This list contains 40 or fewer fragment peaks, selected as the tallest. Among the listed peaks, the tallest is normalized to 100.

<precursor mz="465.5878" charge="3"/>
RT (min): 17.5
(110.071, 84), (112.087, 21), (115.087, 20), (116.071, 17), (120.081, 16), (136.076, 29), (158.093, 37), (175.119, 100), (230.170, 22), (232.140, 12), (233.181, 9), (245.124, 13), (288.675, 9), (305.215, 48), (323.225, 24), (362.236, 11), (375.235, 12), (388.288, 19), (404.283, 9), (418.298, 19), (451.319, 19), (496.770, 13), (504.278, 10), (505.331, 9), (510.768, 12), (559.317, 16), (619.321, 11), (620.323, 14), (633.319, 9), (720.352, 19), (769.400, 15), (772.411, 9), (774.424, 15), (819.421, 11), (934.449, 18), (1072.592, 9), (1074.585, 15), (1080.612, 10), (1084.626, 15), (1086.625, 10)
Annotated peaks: {"175.119": "y1", "375.235": "y3", "504.278": "y4", "633.319": "y5", "720.352": "y6", "819.421": "y7", "934.449": "y8", "288.675": "b2(2+)", "510.768": "b6(2+)", "158.093": "y1-NH3", "245.124": "y2-NH3", "559.317": "b2-NH3", "112.087": "imm(R-NH3)", "305.215": "tag ion"}
Leading candidate: [TMTpro]-RDVSEELSR
How sure: 99%
Runners-up: none
Elemental formula: C51[13C]7H100N16[15N]2O21 | Calculated mass: 1393.7486 Da | Error: -5.0 ppm | Backbone bonds with an ion: 7 of 8 | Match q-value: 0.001 | Protein: Alpha-taxilin (TXLNA, P40222) | Residues: 69-77 | Taxon: Homo sapiens | Peptide ends: one end was not made by the enzyme | Order not shown by the fragments: L7-S8

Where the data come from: Taxon: Homo sapiens. Sample conditions: strain: LNCaP; material: nuclear lysate. Proteolysis was carried out with trypsin. Data were collected with HCD fragmentation on Orbitrap Exploris 480.